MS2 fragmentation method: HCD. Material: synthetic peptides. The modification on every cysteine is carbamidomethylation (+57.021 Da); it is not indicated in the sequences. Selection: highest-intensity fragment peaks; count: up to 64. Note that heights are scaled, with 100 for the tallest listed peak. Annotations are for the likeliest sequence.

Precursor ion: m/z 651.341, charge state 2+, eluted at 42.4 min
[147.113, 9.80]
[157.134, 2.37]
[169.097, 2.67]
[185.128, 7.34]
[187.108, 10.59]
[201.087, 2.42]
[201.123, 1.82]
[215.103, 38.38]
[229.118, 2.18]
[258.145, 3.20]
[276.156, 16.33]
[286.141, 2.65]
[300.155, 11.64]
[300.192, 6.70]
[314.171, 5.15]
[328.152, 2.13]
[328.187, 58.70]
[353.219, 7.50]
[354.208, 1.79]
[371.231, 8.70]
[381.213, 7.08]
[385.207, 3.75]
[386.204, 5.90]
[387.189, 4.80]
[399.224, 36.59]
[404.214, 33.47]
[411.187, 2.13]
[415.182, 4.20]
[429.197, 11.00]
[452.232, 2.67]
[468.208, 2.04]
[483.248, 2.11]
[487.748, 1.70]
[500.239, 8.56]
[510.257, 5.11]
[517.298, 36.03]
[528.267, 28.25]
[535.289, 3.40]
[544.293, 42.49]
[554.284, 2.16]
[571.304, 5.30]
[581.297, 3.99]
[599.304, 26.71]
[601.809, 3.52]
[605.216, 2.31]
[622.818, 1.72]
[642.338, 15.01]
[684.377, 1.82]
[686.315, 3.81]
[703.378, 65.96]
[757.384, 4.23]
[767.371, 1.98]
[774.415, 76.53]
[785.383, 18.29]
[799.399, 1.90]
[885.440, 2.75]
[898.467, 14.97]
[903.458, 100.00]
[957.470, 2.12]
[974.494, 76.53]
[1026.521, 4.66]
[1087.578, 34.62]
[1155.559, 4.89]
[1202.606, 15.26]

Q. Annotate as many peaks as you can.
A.
mz,ion
147.11,y1
276.16,y2
404.21,y3
517.30,y4
703.38,y5
774.42,y6
903.46,y7
452.23,y7(2+)
974.49,y8
487.75,y8(2+)
1087.58,y9
544.29,y9(2+)
1202.61,y10
601.81,y10(2+)
215.10,b2
328.19,b3
399.22,b4
528.27,b5
599.30,b6
785.38,b7
898.47,b8
1026.52,b9
1155.56,b10
258.15,y2-H2O
386.20,y3-H2O
387.19,y3-NH3
757.38,y6-NH3
885.44,y7-H2O
957.47,y8-NH3
535.29,y9-H2O(2+)
381.21,b4-H2O
510.26,b5-H2O
581.30,b6-H2O
767.37,b7-H2O
187.11,a2
300.19,a3
371.23,a4
642.34,p-H2O(2+)
157.13,int LA-CO
185.13,int LA
201.09,int AE
201.12,int DL-CO
229.12,int DL
300.16,int DLA
314.17,int LAE
385.21,int LAEA
429.20,int DLAE

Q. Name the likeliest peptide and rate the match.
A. {"VDLAEAWIQEK": 0.99}

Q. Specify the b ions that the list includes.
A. b2, b3, b4, b5, b6, b7, b8, b9 and b10.

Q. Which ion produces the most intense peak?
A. m/z: 903.458 | Ion: y7 | Description: the last 7 residues (EAWIQEK), charge 1+